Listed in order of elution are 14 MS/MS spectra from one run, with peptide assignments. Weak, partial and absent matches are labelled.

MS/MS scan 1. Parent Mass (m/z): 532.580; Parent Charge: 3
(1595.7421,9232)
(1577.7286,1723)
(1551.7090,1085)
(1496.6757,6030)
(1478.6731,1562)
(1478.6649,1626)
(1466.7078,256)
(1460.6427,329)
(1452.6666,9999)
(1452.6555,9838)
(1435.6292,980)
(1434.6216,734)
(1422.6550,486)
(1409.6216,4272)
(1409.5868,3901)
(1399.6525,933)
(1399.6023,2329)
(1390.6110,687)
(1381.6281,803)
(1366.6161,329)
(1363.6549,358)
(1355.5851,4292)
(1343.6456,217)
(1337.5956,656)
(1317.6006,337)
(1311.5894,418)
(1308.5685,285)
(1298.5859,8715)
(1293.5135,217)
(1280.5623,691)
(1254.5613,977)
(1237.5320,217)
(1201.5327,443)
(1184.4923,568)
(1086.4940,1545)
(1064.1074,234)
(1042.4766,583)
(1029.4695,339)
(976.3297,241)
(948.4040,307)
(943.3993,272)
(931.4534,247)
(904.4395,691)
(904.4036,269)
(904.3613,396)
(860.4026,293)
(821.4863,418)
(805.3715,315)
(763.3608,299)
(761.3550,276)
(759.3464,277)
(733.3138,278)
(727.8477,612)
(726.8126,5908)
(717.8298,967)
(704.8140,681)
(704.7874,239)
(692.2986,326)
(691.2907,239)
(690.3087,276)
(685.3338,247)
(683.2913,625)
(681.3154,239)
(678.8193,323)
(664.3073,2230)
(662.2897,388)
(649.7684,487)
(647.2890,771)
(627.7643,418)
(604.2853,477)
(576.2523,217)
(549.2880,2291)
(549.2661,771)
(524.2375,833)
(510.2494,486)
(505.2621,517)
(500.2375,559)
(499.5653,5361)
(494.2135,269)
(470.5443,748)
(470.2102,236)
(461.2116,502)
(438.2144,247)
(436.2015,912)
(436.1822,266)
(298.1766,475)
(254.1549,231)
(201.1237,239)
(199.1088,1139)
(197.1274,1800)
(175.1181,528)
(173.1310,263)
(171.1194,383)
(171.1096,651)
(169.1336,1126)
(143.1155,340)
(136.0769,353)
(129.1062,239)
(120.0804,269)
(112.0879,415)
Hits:
1. VPTPDVSVVDLTC[+57.0215]R plus a calcium ion in place of two protons (+37.947 Da), site not determined, good
Fragment ions: immonium R-NH3 = 112.0879, a2 = 169.1336, y1 = 175.1181, b2 = 197.1274, b3 = 298.1766, y3 = 436.2015, y8 2+ = 494.2135, y13 3+ = 499.5653, b5 = 510.2494, y4 = 549.2880, b10-H2O = 1029.4695, y9 = 1086.4940, y10-NH3 = 1184.4923, y10 = 1201.5327, y11-H2O = 1280.5623, y11 = 1298.5859, y12-H2O = 1381.6281, y12 = 1399.6023, y13-H2O = 1478.6649, y13 = 1496.6757, precursor = 1595.7421

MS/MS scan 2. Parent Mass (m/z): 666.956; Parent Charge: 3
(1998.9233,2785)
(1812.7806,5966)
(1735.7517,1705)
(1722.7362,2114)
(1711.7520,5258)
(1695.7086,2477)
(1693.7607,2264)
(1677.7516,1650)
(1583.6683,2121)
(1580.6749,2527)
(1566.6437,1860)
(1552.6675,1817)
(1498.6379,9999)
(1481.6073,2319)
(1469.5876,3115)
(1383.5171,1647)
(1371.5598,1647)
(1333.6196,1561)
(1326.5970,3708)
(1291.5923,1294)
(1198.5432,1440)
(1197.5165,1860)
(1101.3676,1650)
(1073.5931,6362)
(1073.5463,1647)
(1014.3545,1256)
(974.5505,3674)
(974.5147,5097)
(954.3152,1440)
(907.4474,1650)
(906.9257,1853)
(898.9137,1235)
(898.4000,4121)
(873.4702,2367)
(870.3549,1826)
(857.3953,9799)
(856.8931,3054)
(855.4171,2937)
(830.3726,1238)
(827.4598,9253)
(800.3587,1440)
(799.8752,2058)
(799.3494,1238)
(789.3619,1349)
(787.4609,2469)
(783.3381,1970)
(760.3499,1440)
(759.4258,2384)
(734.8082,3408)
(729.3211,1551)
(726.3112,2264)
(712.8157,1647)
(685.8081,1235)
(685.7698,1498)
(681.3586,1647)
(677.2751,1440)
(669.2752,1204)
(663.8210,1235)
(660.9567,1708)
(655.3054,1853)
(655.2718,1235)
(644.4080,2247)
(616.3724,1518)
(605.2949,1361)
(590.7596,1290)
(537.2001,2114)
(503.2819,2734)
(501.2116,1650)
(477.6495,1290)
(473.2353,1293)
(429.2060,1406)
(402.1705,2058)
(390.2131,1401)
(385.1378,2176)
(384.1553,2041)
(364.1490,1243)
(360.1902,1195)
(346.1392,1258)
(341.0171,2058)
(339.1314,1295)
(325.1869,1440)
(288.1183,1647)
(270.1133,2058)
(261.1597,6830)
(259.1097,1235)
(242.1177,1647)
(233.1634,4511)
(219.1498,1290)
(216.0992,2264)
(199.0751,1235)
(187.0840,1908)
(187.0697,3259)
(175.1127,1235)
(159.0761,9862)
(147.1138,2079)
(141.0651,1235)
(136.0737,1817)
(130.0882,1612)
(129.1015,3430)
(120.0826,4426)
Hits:
1. DATNVGDEGGFAPNILENK with a calcium ion in place of two protons (+37.947 Da); the site is not settled, good
Fragment ions: immonium F = 120.0826, y1-H2O = 129.1015, y1-NH3 = 130.0882, y1 = 147.1138, a2 = 159.0761, b2 = 187.0697, y2 = 261.1597, b3-H2O = 270.1133, b3 = 288.1183, int PNI = 325.1869, b4-H2O = 384.1553, b4-NH3 = 385.1378, y4 = 503.2819, y5 = 616.3724, b7-H2O = 655.2718, precursor-H2O 3+ = 660.9567, int PNILEN = 681.3586, y13-NH3 2+ = 712.8157, y15 2+ = 799.3494, y7 = 827.4598, y17-NH3 2+ = 898.4000, b10 = 954.3152, b11 = 1101.3676, y12 = 1326.5970, b14 = 1383.5171, y14-NH3 = 1481.6073, y14 = 1498.6379, y15-NH3 = 1580.6749, y16-H2O = 1693.7607, y16 = 1711.7520, y17 = 1812.7806

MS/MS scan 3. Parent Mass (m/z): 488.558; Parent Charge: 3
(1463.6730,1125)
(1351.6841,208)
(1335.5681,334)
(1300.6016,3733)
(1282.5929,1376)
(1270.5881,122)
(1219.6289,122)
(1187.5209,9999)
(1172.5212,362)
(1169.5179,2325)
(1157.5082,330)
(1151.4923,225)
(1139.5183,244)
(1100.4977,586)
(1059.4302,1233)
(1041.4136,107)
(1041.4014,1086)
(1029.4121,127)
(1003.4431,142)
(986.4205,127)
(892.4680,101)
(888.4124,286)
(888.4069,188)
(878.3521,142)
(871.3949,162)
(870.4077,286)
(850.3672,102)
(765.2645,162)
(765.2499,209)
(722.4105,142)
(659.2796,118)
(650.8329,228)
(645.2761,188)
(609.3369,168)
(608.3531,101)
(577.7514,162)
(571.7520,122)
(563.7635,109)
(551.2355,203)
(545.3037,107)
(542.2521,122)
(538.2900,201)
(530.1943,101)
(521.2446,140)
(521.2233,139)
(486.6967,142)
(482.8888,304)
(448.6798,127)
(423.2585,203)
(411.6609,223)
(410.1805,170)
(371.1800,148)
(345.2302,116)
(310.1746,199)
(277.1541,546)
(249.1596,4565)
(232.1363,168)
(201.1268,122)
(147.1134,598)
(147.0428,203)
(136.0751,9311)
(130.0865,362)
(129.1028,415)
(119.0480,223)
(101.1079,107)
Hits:
1. YISPDQLADLYK with a calcium ion in place of two protons (+37.947 Da) (unlocalised), good
Fragment ions: immonium K = 101.1079, y1-H2O = 129.1028, y1-NH3 = 130.0865, immonium Y = 136.0751, y1 = 147.1134, a2 = 249.1596, b2 = 277.1541, y2 = 310.1746, y3 = 423.2585, precursor-NH3 3+ = 482.8888, y4 = 538.2900, y6 = 722.4105, y8-NH3 = 986.4205, y8 = 1003.4431, b9 = 1041.4136, y9 = 1100.4977, y10-H2O = 1169.5179, y10 = 1187.5209, y11-H2O = 1282.5929, y11 = 1300.6016, precursor = 1463.6730

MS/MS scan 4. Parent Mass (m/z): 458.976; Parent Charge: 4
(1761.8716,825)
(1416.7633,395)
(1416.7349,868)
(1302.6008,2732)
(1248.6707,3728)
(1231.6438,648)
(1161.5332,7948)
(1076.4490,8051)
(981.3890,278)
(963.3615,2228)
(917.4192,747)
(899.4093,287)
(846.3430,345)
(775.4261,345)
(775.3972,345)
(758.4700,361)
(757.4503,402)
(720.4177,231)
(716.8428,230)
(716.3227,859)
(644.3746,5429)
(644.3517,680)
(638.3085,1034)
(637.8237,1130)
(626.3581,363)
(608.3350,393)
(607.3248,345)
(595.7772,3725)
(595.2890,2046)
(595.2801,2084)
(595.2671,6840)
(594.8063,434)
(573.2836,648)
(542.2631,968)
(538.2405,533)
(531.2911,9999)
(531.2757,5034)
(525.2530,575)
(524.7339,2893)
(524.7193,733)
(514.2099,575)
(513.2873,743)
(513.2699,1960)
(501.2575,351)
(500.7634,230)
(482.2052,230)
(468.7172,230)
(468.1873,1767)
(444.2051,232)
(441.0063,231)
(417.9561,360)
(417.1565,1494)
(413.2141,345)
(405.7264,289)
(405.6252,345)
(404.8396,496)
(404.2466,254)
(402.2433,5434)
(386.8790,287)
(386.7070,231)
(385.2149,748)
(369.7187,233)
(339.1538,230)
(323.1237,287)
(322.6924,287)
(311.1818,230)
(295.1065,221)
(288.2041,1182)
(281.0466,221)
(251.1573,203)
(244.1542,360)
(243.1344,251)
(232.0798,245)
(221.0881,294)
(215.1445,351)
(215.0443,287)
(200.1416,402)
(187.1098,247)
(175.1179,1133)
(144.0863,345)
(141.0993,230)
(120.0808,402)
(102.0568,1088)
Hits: unidentified

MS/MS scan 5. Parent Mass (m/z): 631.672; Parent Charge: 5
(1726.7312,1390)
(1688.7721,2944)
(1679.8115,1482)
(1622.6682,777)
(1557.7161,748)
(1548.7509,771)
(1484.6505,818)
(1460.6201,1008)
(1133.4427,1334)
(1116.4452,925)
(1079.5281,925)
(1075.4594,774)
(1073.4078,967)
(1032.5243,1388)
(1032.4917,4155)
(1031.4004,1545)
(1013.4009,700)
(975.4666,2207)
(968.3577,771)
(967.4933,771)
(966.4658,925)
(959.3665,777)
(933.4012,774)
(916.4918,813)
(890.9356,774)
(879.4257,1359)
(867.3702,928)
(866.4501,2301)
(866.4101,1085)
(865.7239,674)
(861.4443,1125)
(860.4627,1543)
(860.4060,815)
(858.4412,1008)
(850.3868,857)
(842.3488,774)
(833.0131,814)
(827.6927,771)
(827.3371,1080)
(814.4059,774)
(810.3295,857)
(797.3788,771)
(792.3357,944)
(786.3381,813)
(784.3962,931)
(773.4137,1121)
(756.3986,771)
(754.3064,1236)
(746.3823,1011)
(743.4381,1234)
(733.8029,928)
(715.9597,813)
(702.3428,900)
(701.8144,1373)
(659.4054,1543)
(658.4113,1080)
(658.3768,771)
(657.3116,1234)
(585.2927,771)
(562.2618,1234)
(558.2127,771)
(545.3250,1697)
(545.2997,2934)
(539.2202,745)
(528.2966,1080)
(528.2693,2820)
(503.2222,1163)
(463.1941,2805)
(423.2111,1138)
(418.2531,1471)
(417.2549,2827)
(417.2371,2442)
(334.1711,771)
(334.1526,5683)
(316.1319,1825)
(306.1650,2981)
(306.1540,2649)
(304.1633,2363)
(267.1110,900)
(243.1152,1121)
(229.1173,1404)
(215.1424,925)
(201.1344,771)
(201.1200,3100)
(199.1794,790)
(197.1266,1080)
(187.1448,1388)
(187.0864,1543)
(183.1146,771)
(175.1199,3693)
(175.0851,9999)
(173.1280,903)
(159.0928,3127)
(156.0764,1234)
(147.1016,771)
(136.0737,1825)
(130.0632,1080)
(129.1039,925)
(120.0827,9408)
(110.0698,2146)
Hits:
1. FWEVISDEHGIDPTGTYHGDSDLQLER, carrying a calcium ion in place of two protons (+37.947 Da) at an undetermined site, good
Fragment ions: immonium H = 110.0698, immonium F = 120.0827, immonium Y = 136.0737, immonium W = 159.0928, y1 = 175.1199, y2 = 304.1633, a2 = 306.1650, b2 = 334.1526, y3 = 417.2371, b3 = 463.1941, y4-NH3 = 528.2693, y4 = 545.2997, b4 = 562.2618, b11 2+ = 657.3116, y5 = 658.3768, b12 2+ = 733.8029, y6-NH3 = 756.3986, y6 = 773.4137, y22 3+ = 827.3371, b22 3+ = 833.0131, y7 = 860.4627, y8 = 975.4666, y9 = 1032.4917, y15 = 1688.7721

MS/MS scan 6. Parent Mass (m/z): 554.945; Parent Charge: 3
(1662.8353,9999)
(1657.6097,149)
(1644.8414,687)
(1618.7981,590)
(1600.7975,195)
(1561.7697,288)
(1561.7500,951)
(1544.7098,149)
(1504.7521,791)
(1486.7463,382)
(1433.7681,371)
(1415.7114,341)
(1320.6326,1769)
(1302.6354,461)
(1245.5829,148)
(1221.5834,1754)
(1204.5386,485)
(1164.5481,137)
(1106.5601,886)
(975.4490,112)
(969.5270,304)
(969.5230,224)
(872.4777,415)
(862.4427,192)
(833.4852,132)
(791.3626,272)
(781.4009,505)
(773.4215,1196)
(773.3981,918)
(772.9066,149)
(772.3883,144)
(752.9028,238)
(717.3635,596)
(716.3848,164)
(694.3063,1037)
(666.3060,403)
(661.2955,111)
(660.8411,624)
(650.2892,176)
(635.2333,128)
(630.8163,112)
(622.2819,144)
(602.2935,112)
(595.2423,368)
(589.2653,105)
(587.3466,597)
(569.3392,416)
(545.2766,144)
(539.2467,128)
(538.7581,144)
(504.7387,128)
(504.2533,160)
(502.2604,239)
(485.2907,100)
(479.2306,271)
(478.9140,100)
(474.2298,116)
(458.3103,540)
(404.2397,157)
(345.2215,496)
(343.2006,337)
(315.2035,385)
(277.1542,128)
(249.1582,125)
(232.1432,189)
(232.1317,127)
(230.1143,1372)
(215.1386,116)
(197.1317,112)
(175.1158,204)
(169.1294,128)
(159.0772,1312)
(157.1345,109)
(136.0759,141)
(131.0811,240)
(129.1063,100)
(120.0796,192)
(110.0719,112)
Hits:
1. TGAIVDVPVGEELLGR + a potassium ion in place of a proton (+37.956 Da) (site open), good
Fragment ions: a2 = 131.0811, b2 = 159.0772, y1 = 175.1158, b3 = 230.1143, y2 = 232.1432, b4 = 343.2006, y3 = 345.2215, y4 = 458.3103, y14 3+ = 502.2604, y5-H2O = 569.3392, y5 = 587.3466, b6 = 595.2423, y11-H2O 2+ = 602.2935, y12 2+ = 660.8411, b7 = 694.3063, y6 = 716.3848, y13 2+ = 717.3635, y14 2+ = 752.9028, y15-H2O 2+ = 772.3883, y7 = 773.4215, y15 2+ = 781.4009, b8 = 791.3626, y8 = 872.4777, y9 = 969.5270, y11-NH3 = 1204.5386, y11 = 1221.5834, y12-H2O = 1302.6354, y12 = 1320.6326, y13-H2O = 1415.7114, y13 = 1433.7681, y14-H2O = 1486.7463, y14 = 1504.7521, y15 = 1561.7697, precursor = 1662.8353

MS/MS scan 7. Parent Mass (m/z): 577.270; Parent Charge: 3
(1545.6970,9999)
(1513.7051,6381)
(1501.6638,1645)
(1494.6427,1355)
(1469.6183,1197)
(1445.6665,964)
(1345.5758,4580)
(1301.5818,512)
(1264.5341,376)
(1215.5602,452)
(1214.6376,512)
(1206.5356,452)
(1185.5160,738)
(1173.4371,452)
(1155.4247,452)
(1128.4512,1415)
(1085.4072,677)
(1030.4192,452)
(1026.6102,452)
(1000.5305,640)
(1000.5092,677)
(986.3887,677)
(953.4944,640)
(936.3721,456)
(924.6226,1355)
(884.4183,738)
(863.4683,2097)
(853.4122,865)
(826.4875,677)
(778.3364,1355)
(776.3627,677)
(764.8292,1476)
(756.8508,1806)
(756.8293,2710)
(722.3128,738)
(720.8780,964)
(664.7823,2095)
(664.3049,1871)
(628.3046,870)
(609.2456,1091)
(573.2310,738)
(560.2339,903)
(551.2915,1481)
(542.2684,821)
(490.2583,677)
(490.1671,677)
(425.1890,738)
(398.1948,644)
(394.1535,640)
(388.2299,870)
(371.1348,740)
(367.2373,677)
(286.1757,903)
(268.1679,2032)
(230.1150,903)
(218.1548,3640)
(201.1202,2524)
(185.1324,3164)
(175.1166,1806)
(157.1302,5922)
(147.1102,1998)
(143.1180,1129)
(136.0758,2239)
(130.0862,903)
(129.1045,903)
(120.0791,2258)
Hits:
1. ALTVPELTQQMFDAK plus a calcium ion in place of two protons (+37.947 Da), site not determined, tentative
Fragment ions: immonium F = 120.0791, y1-NH3 = 130.0862, y1 = 147.1102, y2-NH3 = 201.1202, b3-H2O = 268.1679, b3 = 286.1757, b4-H2O = 367.2373, y9 2+ = 560.2339, y11-NH3 2+ = 664.7823, y13-NH3 2+ = 764.8292, y11 = 1345.5758, b13-H2O = 1494.6427, y13 = 1545.6970

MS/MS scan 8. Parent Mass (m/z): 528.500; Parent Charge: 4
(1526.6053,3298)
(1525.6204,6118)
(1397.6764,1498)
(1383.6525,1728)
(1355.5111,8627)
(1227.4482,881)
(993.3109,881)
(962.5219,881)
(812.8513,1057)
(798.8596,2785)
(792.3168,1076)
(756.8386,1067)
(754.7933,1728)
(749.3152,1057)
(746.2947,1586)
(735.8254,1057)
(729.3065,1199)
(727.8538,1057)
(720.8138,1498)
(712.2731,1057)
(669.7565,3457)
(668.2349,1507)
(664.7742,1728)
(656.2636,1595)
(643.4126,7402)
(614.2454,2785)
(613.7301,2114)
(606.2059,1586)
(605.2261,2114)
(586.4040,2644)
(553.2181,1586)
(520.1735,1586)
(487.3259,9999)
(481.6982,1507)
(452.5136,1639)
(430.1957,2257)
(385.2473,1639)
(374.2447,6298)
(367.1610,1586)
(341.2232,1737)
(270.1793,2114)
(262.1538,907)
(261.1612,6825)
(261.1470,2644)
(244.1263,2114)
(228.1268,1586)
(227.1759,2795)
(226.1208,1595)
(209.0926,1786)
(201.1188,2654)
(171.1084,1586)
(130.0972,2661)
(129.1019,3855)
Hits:
1. KGDEVQC[+57.0215]EIEELGVIINK + a calcium ion in place of two protons (+37.947 Da) (site open), tentative
Fragment ions: y1-H2O = 129.1019, int II = 227.1759, y2-NH3 = 244.1263, y3 = 374.2447, b4 = 430.1957, y4 = 487.3259, y5 = 586.4040, b10-NH3 2+ = 605.2261, b10 2+ = 613.7301, y6 = 643.4126, b11-NH3 2+ = 669.7565, y12 2+ = 727.8538, b13-NH3 2+ = 754.7933, b14 2+ = 812.8513, b11 = 1355.5111, b13 = 1525.6204

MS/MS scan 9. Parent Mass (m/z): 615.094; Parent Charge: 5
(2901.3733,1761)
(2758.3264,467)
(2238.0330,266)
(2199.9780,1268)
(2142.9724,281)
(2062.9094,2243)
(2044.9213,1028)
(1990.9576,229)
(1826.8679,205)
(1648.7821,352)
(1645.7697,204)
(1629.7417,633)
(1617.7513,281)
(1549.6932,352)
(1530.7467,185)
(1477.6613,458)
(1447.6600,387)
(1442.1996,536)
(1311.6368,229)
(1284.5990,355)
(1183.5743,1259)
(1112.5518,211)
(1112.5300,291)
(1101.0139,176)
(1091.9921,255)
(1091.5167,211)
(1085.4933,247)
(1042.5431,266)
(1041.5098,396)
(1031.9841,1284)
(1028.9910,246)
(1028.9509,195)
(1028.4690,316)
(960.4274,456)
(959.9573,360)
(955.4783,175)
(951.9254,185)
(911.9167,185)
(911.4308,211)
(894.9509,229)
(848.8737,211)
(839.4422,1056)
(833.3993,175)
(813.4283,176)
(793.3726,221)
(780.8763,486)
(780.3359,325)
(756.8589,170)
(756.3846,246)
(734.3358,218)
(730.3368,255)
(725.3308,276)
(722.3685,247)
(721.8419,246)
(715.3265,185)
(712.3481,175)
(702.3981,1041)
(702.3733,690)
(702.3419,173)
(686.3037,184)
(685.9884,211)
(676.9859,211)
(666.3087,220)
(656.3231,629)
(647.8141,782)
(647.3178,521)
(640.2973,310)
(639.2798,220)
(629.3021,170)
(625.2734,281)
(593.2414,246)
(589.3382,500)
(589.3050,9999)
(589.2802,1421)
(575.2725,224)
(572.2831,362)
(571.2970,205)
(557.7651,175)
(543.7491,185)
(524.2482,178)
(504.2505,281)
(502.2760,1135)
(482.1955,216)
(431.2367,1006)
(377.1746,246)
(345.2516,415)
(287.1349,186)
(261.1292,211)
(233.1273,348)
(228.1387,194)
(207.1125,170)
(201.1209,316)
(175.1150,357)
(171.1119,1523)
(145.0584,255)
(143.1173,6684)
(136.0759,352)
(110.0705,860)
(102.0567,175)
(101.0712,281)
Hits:
1. AVGSPYVVESTGVYLSIQAASDHISAGAQR plus a calcium ion in place of two protons (+37.947 Da), site not determined, good
Fragment ions: immonium Q = 101.0712, immonium H = 110.0705, immonium Y = 136.0759, a2 = 143.1173, b2 = 171.1119, b3 = 228.1387, int SAGA = 287.1349, y4 = 431.2367, y5 = 502.2760, y6-H2O = 571.2970, y6-NH3 = 572.2831, b6 = 575.2725, y6 = 589.3050, y13-H2O 2+ = 647.3178, y13-NH3 2+ = 647.8141, y13 2+ = 656.3231, y7 = 702.3981, y15 2+ = 756.3846, y8 = 839.4422, y10 = 1041.5098, y11 = 1112.5518, y12 = 1183.5743, b13 = 1284.5990, y13 = 1311.6368, y28-H2O 2+ = 1442.1996, b14 = 1447.6600, b16-H2O = 1629.7417, y28 = 2901.3733

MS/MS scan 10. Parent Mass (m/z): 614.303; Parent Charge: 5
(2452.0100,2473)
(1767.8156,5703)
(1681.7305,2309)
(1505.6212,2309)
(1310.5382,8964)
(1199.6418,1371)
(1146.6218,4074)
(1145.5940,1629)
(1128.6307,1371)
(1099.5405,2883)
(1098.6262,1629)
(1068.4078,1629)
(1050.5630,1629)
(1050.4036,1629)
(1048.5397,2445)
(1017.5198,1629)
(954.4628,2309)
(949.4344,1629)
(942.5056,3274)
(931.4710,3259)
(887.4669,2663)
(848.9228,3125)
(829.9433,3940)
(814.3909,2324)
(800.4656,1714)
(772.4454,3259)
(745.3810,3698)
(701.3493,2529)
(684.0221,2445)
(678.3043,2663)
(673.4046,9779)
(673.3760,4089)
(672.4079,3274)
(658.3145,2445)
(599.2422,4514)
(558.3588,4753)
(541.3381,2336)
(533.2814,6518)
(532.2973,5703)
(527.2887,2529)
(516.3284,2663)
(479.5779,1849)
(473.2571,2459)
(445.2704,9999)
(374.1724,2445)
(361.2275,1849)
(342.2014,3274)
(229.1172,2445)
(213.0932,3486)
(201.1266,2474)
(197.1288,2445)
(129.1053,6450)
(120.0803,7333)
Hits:
1. ELASQPDVDGFLVGGASLKPEFVDIINAK and a calcium ion in place of two protons (+37.947 Da), position not fixed by the fragments, tentative
Fragment ions: immonium F = 120.0803, y2-NH3 = 201.1266, y4 = 445.2704, y5-NH3 = 541.3381, y5 = 558.3588, y6 = 673.3760, y7 = 772.4454, y16 2+ = 829.9433, y9 = 1048.5397, b10 = 1050.4036, y10 = 1145.5940, b12 = 1310.5382, b15-H2O = 1505.6212, b17 = 1681.7305

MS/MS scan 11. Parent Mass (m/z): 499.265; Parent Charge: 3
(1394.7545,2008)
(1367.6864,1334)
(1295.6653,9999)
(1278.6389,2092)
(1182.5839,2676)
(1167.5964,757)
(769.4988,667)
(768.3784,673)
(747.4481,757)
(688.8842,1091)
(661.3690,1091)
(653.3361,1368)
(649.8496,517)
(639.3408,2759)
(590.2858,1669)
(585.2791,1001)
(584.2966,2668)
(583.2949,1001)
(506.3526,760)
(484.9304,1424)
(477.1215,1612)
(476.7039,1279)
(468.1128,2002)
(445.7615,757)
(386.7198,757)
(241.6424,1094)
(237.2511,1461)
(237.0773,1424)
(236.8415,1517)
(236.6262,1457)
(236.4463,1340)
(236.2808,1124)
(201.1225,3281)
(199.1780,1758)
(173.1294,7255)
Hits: no peptide assigned

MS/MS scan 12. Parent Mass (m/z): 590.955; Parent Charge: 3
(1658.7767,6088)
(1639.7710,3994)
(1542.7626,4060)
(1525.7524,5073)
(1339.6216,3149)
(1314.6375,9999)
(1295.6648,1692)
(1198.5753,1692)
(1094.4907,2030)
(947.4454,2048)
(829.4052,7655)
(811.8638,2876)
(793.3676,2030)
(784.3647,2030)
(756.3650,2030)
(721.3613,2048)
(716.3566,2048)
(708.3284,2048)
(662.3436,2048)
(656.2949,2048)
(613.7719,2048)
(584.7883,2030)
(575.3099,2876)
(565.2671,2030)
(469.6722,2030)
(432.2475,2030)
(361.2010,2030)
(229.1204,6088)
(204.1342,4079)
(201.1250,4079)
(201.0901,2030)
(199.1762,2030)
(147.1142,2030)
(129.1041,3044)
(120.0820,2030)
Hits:
1. LDLDFPNLPYLLDGK plus a calcium ion in place of two protons (+37.947 Da), site not determined, tentative
Fragment ions: immonium F = 120.0820, y1-H2O = 129.1041, y1 = 147.1142, a2 = 201.1250, y2 = 204.1342, b2 = 229.1204, y4 = 432.2475, y14 2+ = 829.4052, b11 = 1339.6216, y13-NH3 = 1525.7524, y13 = 1542.7626, y14-H2O = 1639.7710

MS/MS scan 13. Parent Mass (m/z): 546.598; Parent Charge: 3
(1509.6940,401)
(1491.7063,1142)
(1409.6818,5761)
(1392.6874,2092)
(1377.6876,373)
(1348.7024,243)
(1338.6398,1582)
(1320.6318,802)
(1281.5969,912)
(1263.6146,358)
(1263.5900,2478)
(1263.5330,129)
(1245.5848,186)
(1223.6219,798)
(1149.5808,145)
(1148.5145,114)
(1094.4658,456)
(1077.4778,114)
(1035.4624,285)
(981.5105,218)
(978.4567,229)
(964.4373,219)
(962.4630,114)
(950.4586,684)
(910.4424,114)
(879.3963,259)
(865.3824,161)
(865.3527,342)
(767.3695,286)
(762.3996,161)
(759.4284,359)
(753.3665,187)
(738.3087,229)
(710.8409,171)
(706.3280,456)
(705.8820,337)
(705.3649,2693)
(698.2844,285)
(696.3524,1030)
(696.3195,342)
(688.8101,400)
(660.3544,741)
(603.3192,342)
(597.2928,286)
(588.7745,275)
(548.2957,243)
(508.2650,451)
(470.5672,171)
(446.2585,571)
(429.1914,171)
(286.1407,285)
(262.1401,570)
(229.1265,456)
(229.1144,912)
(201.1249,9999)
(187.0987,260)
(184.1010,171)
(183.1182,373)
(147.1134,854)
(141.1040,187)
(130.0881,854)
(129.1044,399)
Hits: none found

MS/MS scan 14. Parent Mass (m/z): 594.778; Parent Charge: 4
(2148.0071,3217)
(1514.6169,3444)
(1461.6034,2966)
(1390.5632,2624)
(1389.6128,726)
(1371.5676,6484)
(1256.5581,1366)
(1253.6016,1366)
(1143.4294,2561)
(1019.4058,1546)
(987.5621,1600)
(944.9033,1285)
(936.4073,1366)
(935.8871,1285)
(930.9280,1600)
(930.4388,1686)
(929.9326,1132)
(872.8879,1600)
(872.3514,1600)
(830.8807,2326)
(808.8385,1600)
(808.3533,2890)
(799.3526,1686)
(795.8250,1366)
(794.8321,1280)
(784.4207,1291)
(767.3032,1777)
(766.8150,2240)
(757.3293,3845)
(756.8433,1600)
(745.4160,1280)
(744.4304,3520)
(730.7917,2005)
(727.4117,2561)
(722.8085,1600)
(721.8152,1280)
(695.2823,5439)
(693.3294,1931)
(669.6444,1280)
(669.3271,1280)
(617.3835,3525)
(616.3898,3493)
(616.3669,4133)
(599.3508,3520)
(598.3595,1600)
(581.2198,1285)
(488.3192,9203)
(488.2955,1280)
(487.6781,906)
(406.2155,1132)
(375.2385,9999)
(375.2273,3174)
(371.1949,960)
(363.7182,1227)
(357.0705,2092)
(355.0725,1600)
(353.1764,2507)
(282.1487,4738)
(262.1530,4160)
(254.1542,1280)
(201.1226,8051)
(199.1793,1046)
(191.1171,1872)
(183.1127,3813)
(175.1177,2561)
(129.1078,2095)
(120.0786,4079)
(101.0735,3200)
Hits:
1. EVAAFAQFGSDLDAATQQLLSR with a calcium ion in place of two protons (+37.947 Da); the site is not settled, good
Fragment ions: immonium F = 120.0786, y1 = 175.1177, a2 = 201.1226, y2 = 262.1530, b3-H2O = 282.1487, b4-H2O = 353.1764, y6-H2O 2+ = 363.7182, b4 = 371.1949, y3 = 375.2385, y4 = 488.3192, y5-H2O = 598.3595, y5-NH3 = 599.3508, y5 = 616.3669, y6-NH3 = 727.4117, y6 = 744.4304, y14 2+ = 756.8433, y17 2+ = 929.9326, y17 2+ M+1 = 930.4388, y9 = 987.5621, y11 = 1253.6016, b13-H2O = 1371.5676, b15-NH3 = 1514.6169, y20 = 2148.0071

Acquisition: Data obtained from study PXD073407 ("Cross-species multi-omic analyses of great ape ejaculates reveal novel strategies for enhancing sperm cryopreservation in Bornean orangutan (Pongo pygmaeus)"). The study covers Pan troglodytes and Pongo pygmaeus. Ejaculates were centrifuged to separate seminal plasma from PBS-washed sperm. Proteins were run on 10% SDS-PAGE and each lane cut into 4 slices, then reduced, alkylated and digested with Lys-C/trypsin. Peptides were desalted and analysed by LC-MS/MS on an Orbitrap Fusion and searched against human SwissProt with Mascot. The sample: material: sperm cells. Protease: trypsin. The data come from Orbitrap Fusion.